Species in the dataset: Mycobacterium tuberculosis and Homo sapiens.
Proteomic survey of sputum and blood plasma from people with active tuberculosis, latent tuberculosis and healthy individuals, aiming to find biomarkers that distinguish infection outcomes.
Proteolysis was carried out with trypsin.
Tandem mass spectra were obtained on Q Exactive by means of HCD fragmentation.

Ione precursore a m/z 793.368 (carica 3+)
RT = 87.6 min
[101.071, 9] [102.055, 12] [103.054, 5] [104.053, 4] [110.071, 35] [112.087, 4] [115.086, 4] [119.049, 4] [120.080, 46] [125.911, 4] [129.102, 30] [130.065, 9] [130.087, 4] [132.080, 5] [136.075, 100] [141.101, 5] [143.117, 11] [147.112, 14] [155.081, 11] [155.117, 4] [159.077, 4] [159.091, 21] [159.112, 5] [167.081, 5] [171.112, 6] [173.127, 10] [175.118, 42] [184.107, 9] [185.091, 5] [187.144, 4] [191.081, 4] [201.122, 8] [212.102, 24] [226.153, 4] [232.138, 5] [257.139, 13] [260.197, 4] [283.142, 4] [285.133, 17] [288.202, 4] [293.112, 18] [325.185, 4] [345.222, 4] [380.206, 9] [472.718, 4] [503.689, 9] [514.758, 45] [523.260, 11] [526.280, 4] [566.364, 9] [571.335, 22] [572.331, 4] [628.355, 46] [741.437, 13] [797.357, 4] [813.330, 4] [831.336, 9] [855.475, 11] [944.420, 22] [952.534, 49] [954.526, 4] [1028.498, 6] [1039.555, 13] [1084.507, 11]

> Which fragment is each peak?
y1 +R: 175.118
y2 +I: 288.202
y4 +PW: 571.335
y5 +G: 628.355
y6 +L: 741.437
y7 +N: 855.475
y8 +P: 952.534
y9 +S: 1039.555
b2 +HF: 285.133
b4 +IQ: 526.280
b7 +DSC: 831.336
b8 +L: 944.420
b8^2: 472.718
b3-H2O: 380.206
b7-H2O: 813.330
a2: 257.139
internal LG-CO: 143.117
internal GP: 155.081
internal SP-H2O: 167.081
internal LG: 171.112
internal PN-CO: 184.107
internal SP: 185.091
internal PN: 212.102
internal YE: 293.112
internal PNL: 325.185
Q immonium: 101.071
E immonium: 102.055
H immonium: 110.071
R-NH3 immonium: 112.087
F immonium: 120.080
Y immonium: 136.075
W immonium: 159.091

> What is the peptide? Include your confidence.
HFIQDSCLYECSPNLGPWIR, confident, 99%